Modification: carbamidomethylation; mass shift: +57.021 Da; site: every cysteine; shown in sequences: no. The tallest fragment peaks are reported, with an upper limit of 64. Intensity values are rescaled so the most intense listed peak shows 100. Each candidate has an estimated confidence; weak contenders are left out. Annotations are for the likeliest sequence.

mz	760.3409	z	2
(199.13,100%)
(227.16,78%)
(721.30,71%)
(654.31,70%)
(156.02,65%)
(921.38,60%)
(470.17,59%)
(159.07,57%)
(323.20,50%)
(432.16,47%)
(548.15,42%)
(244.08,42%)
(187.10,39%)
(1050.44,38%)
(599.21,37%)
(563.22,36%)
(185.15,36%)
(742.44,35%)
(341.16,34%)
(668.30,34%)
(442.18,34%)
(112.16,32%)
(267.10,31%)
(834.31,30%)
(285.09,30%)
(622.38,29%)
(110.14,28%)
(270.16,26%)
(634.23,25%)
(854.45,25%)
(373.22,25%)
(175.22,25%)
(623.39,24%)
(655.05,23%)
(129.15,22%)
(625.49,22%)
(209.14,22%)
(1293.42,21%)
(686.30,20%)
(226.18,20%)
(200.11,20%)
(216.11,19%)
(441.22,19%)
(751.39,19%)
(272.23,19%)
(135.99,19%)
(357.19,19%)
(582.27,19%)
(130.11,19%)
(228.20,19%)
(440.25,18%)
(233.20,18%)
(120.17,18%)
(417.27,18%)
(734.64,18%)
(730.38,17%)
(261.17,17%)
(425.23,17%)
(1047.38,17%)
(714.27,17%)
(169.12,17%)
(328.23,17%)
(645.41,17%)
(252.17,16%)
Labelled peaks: y1 +H 156.02, y2 +E 285.09, y3 +F 432.16, y4 +M 563.22, y5 +A 634.23, y6 +S 721.30, y7 +I 834.31, y8 +S 921.38, y9 +E 1050.44, y11 +NE 1293.42, b2 +(+26)-IS 227.16, b3 +N 341.16, b4 +E 470.17, b5 +E 599.21, b6 +S 686.30, y2-H2O 267.10, b2-H2O 209.14, b3-H2O 323.20, b5-NH3 582.27, b6-H2O 668.30, a1 112.16, a2 199.13, a4 442.18, p-H2O^2 751.39, immonium H 110.14, immonium F 120.17
Candidates:
1) (+26)-ISNEESISAMFEH - 0.90
Modifications: an acetaldehyde adduct on the N-terminus
Theoretical neutral mass: 1518.6661 Da
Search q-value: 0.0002
Measured neutral mass: 1518.667 Da
Order taken from the database: I1-S2

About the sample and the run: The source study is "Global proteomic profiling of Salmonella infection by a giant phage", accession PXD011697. The origin of the sample is Salmonella phage SPN3US. Proteins were digested with trypsin. The mass spectrometer was Orbitrap Fusion Lumos. Expect fragment mass errors of up to 0.5 m/z.